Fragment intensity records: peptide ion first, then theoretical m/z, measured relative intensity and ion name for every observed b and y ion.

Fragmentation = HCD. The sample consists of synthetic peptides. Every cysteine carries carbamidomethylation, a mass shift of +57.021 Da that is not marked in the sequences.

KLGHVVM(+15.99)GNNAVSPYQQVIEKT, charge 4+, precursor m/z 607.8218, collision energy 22
120.066	15	y1
242.186	2	b2
248.160	11	y2
295.181	2	y5++
317.705	2	b6++
356.187	3	b10+++
377.203	13	y3
379.866	22	b11+++
412.889	8	b12+++
423.240	3	y7++
441.899	31	b13+++
474.250	2	b14+++
476.755	3	b9++
490.287	18	y4
528.605	3	b15+++
533.777	34	b10++
553.298	61	y9++
569.295	100	b11++
571.291	8	b16+++
589.356	18	y5
596.814	43	y10++
613.977	14	b17+++
618.830	56	b12++
647.000	9	b18+++
662.346	60	b13++
684.695	3	b19+++
710.872	4	b14++
717.414	17	y6
727.709	3	b20+++
770.407	3	b21+++
792.404	18	b15++
845.473	10	y7
856.433	8	b16++
920.462	13	b17++
969.996	7	b18++
1008.536	5	y8
1105.589	19	y9
1192.621	11	y10

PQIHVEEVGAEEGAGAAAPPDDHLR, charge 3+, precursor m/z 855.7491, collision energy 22
175.119	4	y1
226.119	5	b2
425.214	21	y7++
460.733	6	y8++
540.289	4	y4
560.281	5	y11++
575.330	3	b5
595.799	3	y12++
659.817	6	b12++
688.328	7	b13++
688.831	5	y14++
723.847	8	b14++
752.357	14	b15++
752.369	14	y6
753.353	5	y15++
787.876	25	b16++
823.394	29	b17++
833.415	7	b7
849.421	100	y7
858.913	41	b18++
920.458	12	y8
932.484	6	b8
991.496	12	y9
1062.533	5	y10
1119.554	9	y11

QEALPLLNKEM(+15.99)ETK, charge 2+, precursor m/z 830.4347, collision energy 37
147.113	8	y1
248.160	13	y2
258.108	54	b2
329.146	100	b3
442.230	5	b4
524.238	10	y4
609.824	9	y10++
653.281	6	y5
781.376	7	y6
895.419	10	y7
1008.503	12	y8
1121.587	5	y9
1136.631	8	b10
1218.640	26	y10

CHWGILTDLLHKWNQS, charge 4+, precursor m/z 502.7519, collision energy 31
106.050	19	y1
234.108	3	y2
271.102	2	b4++
298.097	50	b2
348.151	2	y3
400.196	4	y6++
456.738	6	y7++
484.176	22	b3
513.280	18	y8++
534.231	2	y4
541.198	100	b4
570.793	15	y9++
621.317	75	y10++
654.282	68	b5
662.326	19	y5
677.859	40	y11++
767.366	3	b6
799.385	28	y6
912.469	10	y7
1025.553	4	y8

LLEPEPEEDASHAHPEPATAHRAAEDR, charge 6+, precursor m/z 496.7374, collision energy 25
175.119	10	y1
210.098	3	y3++
227.175	76	b2
285.479	1	y7+++
290.146	9	y2
309.158	1	y8+++
342.841	1	y9+++
356.218	42	b3
359.186	1	y6++
398.871	45	y11+++
427.715	5	y7++
453.271	34	b4
463.234	6	y8++
474.236	54	y13+++
513.757	15	y9++
519.922	5	y14+++
543.601	4	y15+++
549.276	7	y10++
582.313	26	b5
589.287	12	y16+++
597.802	100	y11++
618.298	12	y17+++
641.977	9	y18+++
662.324	3	y12++
679.366	2	b6
680.319	11	y19+++
710.850	21	y13++
723.334	17	y20+++
766.348	10	y21+++
779.379	3	y14++
798.699	3	y22+++
808.409	2	b7
814.898	1	y15++

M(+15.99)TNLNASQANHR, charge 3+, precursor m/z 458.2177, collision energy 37
175.119	61	y1
249.090	24	b2
312.178	18	y2
356.678	17	y6++
426.221	36	y3
497.258	100	y4
625.316	54	y5
712.349	41	y6
783.386	35	y7
897.429	29	y8

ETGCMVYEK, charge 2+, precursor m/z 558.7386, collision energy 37
147.113	60	y1
231.098	4	b2
276.155	48	y2
415.183	3	y6++
439.219	100	y3
538.287	42	y4
669.328	44	y5
829.358	13	y6
886.380	30	y7
987.427	2	y8

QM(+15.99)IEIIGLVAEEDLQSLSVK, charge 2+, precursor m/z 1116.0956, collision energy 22
246.181	4	y2
276.101	6	b2
333.213	34	y3
389.185	5	b3
446.297	5	y4
518.228	14	b4
533.329	25	y5
631.312	31	b5
661.388	6	y6
744.396	40	b6
744.401	40	y14++
774.472	4	y7
801.417	14	b7
889.499	15	y8
914.502	33	b8
1013.570	42	b9
1018.542	18	y9
1084.607	30	b10
1147.584	40	y10
1213.650	5	b11
1218.621	100	y11
1317.690	58	y12
1430.774	12	y13
1487.795	100	y14
1600.879	40	y15
1698.862	5	b15
1843.006	11	y17
1898.978	4	b17

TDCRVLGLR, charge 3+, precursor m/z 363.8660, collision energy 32
175.119	28	y1
217.082	4	b2
229.658	1	y4++
267.110	2	b4++
288.203	4	y2
316.645	1	b5++
345.224	28	y3
357.243	5	y6++
377.113	1	b3
437.258	100	y7++
458.309	20	y4
494.771	39	y8++
533.214	6	b4
557.377	14	y5
632.282	1	b5

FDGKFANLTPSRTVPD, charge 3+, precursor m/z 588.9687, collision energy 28
134.045	16	y1
231.098	57	y2
386.203	19	y7++
447.229	7	b8++
448.219	3	b4
497.753	10	b9++
718.370	8	b13++
767.904	21	b14++
771.400	100	y7
780.367	12	b7
809.415	8	y15++
872.447	9	y8
893.452	15	b8